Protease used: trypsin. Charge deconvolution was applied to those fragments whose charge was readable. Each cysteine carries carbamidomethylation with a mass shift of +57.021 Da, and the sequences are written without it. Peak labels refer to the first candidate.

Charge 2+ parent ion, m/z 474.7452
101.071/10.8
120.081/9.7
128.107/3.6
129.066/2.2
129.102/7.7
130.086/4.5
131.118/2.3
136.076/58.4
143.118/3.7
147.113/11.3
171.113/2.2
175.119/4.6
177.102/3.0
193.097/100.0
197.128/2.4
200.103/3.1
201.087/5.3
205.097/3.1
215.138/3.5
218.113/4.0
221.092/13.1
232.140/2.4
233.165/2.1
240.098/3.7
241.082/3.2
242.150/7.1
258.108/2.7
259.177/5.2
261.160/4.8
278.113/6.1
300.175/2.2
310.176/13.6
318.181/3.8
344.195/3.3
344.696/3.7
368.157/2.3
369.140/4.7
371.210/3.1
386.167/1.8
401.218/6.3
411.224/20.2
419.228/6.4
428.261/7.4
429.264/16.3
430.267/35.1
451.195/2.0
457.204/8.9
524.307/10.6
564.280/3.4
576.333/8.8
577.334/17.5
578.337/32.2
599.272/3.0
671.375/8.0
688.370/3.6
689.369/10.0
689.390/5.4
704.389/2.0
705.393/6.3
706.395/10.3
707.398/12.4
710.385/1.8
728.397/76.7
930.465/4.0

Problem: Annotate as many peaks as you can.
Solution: 193.097 -> a_2, 728.397 -> y_6, 136.076 -> Y immonium, 411.224 -> y_3, 310.176 -> y_2, 221.092 -> b_2, 147.113 -> y_1, 524.307 -> y_4, 120.081 -> F immonium, 671.375 -> y_5, 129.102 -> y_1-H2O, 419.228 -> internal GFIT, 278.113 -> b_3, 261.160 -> internal FI, 130.086 -> y_1-NH3, 318.181 -> internal GFI, 215.138 -> internal IT, 205.097 -> internal GF, 177.102 -> internal GF-CO, 197.128 -> internal IT-H2O, 368.157 -> internal YGF, 233.165 -> internal FI-CO, 710.385 -> y_6-H2O

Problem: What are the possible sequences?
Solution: GYGFITYK (99%)

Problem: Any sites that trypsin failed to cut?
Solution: None.

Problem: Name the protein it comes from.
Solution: UBP1-associated protein 2C-like (LOC104246524, A0A1U7YN22, Nicotiana sylvestris), residues 126 to 133; the same sequence is also encoded elsewhere (other genes: 1).

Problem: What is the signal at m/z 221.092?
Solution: m/z 221.092 is due to b_2, that is, the first 2 residues (GY), charge 1+.